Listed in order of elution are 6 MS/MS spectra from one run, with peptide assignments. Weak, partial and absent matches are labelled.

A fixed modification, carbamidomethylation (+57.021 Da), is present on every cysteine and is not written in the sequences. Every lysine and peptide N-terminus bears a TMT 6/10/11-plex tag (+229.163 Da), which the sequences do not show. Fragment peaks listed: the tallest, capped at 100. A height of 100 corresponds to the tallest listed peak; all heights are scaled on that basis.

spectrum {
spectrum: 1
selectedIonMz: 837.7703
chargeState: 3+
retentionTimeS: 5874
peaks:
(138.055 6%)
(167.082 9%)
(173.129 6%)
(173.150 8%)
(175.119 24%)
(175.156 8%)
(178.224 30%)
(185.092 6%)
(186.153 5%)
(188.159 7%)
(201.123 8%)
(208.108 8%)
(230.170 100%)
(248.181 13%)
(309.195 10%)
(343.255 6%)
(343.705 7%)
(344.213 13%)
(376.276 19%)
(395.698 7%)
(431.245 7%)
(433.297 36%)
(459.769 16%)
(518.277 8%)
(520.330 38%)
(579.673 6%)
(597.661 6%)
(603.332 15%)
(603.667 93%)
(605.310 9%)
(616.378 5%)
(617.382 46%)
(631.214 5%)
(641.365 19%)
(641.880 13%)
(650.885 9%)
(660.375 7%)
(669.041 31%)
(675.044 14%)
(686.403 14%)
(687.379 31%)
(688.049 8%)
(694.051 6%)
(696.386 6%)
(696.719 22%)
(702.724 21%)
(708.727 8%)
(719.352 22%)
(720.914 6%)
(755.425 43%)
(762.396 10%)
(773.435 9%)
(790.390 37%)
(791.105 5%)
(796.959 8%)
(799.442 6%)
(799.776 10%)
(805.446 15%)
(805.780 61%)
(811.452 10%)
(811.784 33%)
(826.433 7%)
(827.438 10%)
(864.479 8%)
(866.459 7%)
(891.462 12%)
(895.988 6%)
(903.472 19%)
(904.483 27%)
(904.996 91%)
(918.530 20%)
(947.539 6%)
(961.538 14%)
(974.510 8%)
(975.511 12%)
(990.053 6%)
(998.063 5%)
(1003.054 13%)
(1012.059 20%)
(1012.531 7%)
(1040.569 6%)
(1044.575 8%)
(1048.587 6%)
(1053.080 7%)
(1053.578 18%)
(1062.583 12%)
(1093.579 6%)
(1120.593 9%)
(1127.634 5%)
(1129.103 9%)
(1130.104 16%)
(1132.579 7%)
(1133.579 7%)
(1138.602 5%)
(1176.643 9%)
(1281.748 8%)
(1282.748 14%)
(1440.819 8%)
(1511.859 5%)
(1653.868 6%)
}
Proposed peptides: {"NSSSNALAGTPAKS[+79.9663]PSQSLR": 0.95}
Chemical formula: C96[13C]8H178N29[15N]2O38P | Calculated mass: 2510.2896 Da | Mass error: -0.2 ppm | Protein match: RAD51-associated protein 1 (Rad51ap1, Q8C551) | Location: 296-315 | Taxon: Mus musculus | Neutral mass: 2510.289 Da
Matched peaks:
m/z 230.170: whole tag
m/z 790.390: b6
m/z 687.379: y6
m/z 175.119: y1
m/z 719.352: b5
m/z 903.472: b7
m/z 344.213: b1
m/z 762.396: a6
m/z 605.310: b4
m/z 974.510: b8
m/z 518.277: b3
m/z 1281.748: y10-H3PO4
m/z 1133.579: b10 M+1
m/z 431.245: b2
m/z 1132.579: b10

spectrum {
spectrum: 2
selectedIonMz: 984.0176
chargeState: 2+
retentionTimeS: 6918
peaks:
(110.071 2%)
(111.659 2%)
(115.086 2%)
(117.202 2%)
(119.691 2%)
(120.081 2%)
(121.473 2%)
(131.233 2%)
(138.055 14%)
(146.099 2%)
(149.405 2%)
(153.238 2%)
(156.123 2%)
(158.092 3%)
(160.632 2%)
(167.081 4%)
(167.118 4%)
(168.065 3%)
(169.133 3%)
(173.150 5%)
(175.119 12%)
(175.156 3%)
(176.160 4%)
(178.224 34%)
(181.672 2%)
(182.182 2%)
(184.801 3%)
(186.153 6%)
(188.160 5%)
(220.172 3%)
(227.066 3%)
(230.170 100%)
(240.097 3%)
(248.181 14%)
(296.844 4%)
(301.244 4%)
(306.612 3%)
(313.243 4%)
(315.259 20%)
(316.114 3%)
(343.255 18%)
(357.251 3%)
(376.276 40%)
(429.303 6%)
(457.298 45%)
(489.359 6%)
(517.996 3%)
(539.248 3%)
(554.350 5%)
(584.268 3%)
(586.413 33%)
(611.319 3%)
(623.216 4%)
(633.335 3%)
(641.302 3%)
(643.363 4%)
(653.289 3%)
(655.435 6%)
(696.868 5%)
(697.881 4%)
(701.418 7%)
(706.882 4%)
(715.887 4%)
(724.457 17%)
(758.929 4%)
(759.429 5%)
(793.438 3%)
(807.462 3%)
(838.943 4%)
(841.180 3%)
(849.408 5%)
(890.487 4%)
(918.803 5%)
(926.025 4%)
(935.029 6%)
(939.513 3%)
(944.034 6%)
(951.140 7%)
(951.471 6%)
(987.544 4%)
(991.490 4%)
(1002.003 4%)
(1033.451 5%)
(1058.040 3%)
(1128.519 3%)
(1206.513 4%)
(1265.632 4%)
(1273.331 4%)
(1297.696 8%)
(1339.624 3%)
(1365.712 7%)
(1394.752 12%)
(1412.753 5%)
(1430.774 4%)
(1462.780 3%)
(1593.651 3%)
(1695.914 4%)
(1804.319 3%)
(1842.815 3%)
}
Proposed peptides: {"INPPSSGGTSSS[+79.9663]PIK": 0.80, "INPPSSGGTS[+79.9663]SSPIK": 0.05, "INPPSSGGTSS[+79.9663]SPIK": 0.05}
The site of the modification is ambiguous.
Protein match: POU domain, class 2, transcription factor 1 (Pou2f1, P25425) | Location: 440-454 | Taxon: Mus musculus | Neutral mass: 1966.021 Da
Matched peaks for the first candidate:
m/z 230.170: whole tag
m/z 457.298: b2
m/z 376.276: y1
m/z 586.413: y3
m/z 315.259: a1
m/z 343.255: b1
m/z 429.303: a2
m/z 655.435: y4-H3PO4
m/z 935.029: precursor-H3PO4^2
m/z 489.359: y2
m/z 1412.753: y13-H3PO4
m/z 554.350: b3
m/z 706.882: y13-H3PO4^2
m/z 939.513: b8
m/z 807.462: b6-H2O

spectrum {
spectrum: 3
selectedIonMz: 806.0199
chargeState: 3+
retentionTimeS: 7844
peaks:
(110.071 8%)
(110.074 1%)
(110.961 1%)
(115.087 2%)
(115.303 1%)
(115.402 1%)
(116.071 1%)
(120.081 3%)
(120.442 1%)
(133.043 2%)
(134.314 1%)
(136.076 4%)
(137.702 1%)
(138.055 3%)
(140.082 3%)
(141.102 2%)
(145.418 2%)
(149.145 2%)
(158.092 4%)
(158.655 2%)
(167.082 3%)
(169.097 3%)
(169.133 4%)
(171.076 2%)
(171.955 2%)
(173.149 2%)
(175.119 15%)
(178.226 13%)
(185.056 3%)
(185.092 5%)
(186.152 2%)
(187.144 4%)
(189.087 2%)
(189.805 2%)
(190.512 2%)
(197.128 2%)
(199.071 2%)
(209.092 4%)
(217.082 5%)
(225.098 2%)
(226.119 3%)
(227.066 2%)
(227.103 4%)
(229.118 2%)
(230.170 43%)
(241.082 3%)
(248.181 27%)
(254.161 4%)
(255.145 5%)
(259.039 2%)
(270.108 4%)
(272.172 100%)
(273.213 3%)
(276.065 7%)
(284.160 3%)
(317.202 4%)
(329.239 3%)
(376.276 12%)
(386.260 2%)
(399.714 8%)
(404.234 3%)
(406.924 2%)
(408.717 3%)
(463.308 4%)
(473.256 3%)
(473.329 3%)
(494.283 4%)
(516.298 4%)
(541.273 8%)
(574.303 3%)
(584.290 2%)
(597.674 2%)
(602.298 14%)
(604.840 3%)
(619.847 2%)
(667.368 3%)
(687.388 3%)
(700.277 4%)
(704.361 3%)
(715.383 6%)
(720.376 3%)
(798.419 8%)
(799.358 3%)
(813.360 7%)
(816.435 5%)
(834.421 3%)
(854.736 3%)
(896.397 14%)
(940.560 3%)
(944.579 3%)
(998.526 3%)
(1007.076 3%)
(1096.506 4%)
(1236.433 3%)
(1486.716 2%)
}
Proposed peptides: {"SSS[+79.9663]EITLSECDVEEPGDPR": 0.95}
Chemical formula: C92[13C]4H156N24[15N]O43PS | Calculated mass: 2415.0352 Da | Mass error: +1.1 ppm | Protein match: Signal-induced proliferation-associated 1-like protein 3 (Sipa1l3, G3X9J0) | Location: 164-182 | Taxon: Mus musculus | Neutral mass: 2415.038 Da
Matched peaks:
m/z 272.172: y2
m/z 230.170: whole tag
m/z 175.119: y1
m/z 896.397: b6-H2O
m/z 602.298: b4-H3PO4
m/z 541.273: y5
m/z 813.360: b5
m/z 715.383: b5-H3PO4
m/z 255.145: y2-NH3
m/z 816.435: b6-H3PO4
m/z 270.108: internal-PGD
m/z 254.161: y2-H2O
m/z 1096.506: b8-H2O
m/z 317.202: b1
m/z 700.277: b4
m/z 158.092: y1-NH3
m/z 473.256: b3-H3PO4
m/z 799.358: y7
m/z 404.234: b2
m/z 133.043: imm. C(cam)

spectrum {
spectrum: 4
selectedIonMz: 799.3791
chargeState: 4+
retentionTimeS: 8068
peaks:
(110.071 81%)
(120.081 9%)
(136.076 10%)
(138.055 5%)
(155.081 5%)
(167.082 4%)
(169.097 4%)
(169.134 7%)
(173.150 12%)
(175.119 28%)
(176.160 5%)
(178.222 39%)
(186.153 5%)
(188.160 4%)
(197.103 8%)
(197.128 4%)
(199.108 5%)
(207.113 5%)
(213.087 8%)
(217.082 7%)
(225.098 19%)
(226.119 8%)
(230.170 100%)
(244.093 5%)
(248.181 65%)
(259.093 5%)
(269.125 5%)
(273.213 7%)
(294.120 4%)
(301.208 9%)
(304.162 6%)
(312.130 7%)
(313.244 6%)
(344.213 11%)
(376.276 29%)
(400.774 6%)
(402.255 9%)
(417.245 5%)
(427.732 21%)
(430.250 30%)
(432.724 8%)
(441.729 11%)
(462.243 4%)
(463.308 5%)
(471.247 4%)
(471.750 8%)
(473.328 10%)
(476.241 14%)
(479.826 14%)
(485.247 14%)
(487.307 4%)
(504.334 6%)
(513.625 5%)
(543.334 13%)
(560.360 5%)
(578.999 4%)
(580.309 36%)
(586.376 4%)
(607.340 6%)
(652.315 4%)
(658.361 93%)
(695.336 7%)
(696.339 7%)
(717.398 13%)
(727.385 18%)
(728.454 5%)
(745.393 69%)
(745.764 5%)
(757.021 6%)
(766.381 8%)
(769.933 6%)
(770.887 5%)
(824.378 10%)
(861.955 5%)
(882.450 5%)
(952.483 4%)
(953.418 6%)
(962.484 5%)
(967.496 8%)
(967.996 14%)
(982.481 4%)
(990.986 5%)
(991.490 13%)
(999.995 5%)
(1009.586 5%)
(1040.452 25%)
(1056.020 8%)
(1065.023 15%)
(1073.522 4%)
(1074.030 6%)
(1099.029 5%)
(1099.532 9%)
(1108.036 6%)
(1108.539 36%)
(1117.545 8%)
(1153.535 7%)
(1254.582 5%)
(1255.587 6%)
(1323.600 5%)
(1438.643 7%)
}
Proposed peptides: {"AEIDSHS[+79.9663]FGEKNSTLSEEDYIER": 0.50, "AEIDSHSFGEKNS[+79.9663]TLSEEDYIER": 0.45}
The site of the modification is ambiguous.
Protein match: BCL2/adenovirus E1B 19 kDa protein-interacting protein 3 (Bnip3, O55003) | Location: 73-95 | Taxon: Mus musculus | Neutral mass: 3193.487 Da
Matched peaks for the first candidate:
m/z 230.170: whole tag
m/z 658.361: b4
m/z 110.071: imm. H
m/z 745.393: b5
m/z 580.309: y4
m/z 430.250: b2
m/z 175.119: y1
m/z 1040.452: y8
m/z 225.098: internal-SH
m/z 727.385: b5-H2O
m/z 1065.023: y16-NH3^2
m/z 476.241: b7-H3PO4^2
m/z 991.490: y15-NH3^2
m/z 543.334: b3
m/z 717.398: a5
m/z 441.729: b6^2
m/z 136.076: imm. Y
m/z 824.378: y6
m/z 402.255: a2
m/z 120.081: imm. F
m/z 301.208: b1
m/z 432.724: b6-H2O^2
m/z 197.103: internal-SH-CO
m/z 273.213: a1
m/z 695.336: y5
m/z 1153.535: y9
m/z 1438.643: y12-NH3
m/z 217.082: internal-SE
m/z 1108.036: y17-H3PO4^2
m/z 1074.030: y16^2 M+1
m/z 1255.587: y10 M+1
m/z 304.162: y2
m/z 953.418: y7
m/z 1254.582: y10
m/z 417.245: y3
m/z 962.484: y14-H2O^2
m/z 882.450: b6
m/z 1323.600: y11-H2O
m/z 999.995: y15^2
m/z 259.093: internal-EE
m/z 990.986: y15-H2O^2
m/z 487.307: internal-EK
m/z 1073.522: y16^2

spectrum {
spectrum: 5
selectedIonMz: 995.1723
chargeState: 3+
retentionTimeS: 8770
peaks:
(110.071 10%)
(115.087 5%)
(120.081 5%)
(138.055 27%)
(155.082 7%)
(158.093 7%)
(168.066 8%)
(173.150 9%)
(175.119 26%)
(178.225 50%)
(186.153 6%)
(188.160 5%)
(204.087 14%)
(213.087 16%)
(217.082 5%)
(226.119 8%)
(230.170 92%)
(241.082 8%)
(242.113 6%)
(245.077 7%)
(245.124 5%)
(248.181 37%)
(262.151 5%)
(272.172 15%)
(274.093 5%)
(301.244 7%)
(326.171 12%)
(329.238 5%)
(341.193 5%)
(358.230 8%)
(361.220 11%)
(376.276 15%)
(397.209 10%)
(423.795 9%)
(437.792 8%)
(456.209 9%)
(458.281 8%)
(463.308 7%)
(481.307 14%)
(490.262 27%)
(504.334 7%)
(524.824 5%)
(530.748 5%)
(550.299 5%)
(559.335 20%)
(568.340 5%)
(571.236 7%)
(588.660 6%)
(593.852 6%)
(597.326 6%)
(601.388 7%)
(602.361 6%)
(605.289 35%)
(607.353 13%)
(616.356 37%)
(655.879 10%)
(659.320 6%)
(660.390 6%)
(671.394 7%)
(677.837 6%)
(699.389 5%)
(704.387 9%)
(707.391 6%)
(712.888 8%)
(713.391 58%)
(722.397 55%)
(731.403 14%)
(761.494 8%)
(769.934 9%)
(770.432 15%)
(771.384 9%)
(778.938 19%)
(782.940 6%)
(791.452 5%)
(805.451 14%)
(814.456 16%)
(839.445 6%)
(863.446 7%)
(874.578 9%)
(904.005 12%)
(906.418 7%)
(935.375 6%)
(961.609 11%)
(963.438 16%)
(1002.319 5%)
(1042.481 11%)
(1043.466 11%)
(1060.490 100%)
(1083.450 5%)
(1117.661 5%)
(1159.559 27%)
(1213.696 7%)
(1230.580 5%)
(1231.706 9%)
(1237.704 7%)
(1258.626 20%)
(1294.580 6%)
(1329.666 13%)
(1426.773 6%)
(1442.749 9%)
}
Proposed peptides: {"SKSISSS[+79.9663]NPDLAVVPGSVDDEVSR": 0.85, "SKSISS[+79.9663]SNPDLAVVPGSVDDEVSR": 0.10}
The site of the modification is ambiguous.
Chemical formula: C117[13C]8H210N31[15N]2O48P | Calculated mass: 2982.4953 Da | Mass error: -0.1 ppm | Neutral mass: 2982.495 Da
Matched peaks for the first candidate:
m/z 1060.490: y10
m/z 230.170: whole tag
m/z 722.397: b10-H3PO4^2
m/z 616.356: b8-H3PO4^2
m/z 605.289: y5
m/z 1159.559: y11
m/z 490.262: y4
m/z 175.119: y1
m/z 559.335: b7-H3PO4^2
m/z 1258.626: y12
m/z 778.938: b11-H3PO4^2
m/z 814.456: b12-H3PO4^2
m/z 213.087: internal-PD
m/z 963.438: y9
m/z 481.307: b5^2
m/z 326.171: internal-PDL
m/z 361.220: y3
m/z 1042.481: y10-H2O
m/z 961.609: b5
m/z 1043.466: y10-NH3
m/z 397.209: internal-PDLA
m/z 874.578: b4
m/z 1231.706: b8-H3PO4
m/z 771.384: b10^2
m/z 1442.749: y14
m/z 456.209: internal-PGSVD
m/z 437.792: b4^2
m/z 761.494: b3
m/z 863.446: b12^2
m/z 571.236: internal-PGSVDD
m/z 245.077: internal-DE
m/z 155.082: internal-PG
m/z 158.093: y1-NH3
m/z 906.418: y8
m/z 242.113: internal-PGS
m/z 262.151: y2
m/z 217.082: internal-DE-CO
m/z 530.748: y10^2
m/z 1117.661: b7-H3PO4
m/z 245.124: y2-NH3
m/z 524.824: b6^2

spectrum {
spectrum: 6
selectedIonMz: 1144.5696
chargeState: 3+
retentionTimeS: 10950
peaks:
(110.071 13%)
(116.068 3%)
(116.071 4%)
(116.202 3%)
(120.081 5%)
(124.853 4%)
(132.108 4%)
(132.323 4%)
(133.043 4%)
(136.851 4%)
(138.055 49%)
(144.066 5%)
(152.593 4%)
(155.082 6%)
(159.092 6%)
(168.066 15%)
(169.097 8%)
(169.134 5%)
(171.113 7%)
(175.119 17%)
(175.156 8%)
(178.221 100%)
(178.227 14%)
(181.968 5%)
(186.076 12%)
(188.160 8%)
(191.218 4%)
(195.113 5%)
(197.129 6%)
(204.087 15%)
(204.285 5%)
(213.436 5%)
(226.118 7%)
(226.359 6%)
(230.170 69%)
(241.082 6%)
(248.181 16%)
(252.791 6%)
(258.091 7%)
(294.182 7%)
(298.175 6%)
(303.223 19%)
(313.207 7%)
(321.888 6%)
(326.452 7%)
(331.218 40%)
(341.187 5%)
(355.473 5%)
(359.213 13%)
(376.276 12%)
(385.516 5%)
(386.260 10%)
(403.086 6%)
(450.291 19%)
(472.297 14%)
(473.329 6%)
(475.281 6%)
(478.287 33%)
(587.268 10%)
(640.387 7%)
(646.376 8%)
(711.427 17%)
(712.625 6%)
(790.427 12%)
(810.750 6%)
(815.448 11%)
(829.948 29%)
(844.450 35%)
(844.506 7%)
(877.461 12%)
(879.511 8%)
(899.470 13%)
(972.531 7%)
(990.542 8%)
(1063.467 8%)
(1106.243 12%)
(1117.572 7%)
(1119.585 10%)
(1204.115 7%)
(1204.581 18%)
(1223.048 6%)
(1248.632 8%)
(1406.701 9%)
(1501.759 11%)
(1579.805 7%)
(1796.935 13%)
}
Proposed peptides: {"TFPAGSSLEEASLSS[+79.9663]PKGSSEPCWLIR": 0.80, "TFPAGSSLEEASLS[+79.9663]SPKGSSEPCWLIR": 0.15}
The site of the modification is ambiguous.
Protein match: HEAT repeat-containing protein 6 (Heatr6, Q6P1G0) | Location: 632-658 | Taxon: Mus musculus | Neutral mass: 3430.687 Da
Matched peaks for the first candidate:
m/z 230.170: whole tag
m/z 331.218: b1
m/z 844.450: y6
m/z 478.287: b2
m/z 829.948: y12^2
m/z 303.223: a1
m/z 450.291: a2
m/z 1204.581: y10
m/z 175.119: y1
m/z 877.461: b7
m/z 790.427: b6
m/z 815.448: internal-PKGSSE
m/z 1119.585: b9
m/z 1406.701: b12
m/z 990.542: b8
m/z 646.376: b4
m/z 1248.632: b10
m/z 972.531: b8-H2O
m/z 226.118: internal-PAG
m/z 159.092: imm. W
m/z 120.081: imm. F
m/z 133.043: imm. C(cam)

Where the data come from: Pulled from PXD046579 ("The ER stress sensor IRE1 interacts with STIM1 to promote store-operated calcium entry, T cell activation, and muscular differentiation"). The sample derives from Mus musculus. Lysis, trypsin digestion, TMT labelling, pooling, Fe-NTA phosphopeptide enrichment; nanoLC C18 180 min gradient on Orbitrap Fusion Lumos, DDA with HCD MS2 in Orbitrap. Sample details: strain: mouse embryonic fibroblasts; material: cells; medium: 25 mM glucose medium; extract: Fe-NTA phosphopeptide enrichment; mixed genotypes: IRE1 knockout and IRE1 knockout with IRE1-HA re-expression. Cleaved with trypsin. For these measurements the instrument was Orbitrap Fusion Lumos and fragmentation was done by HCD.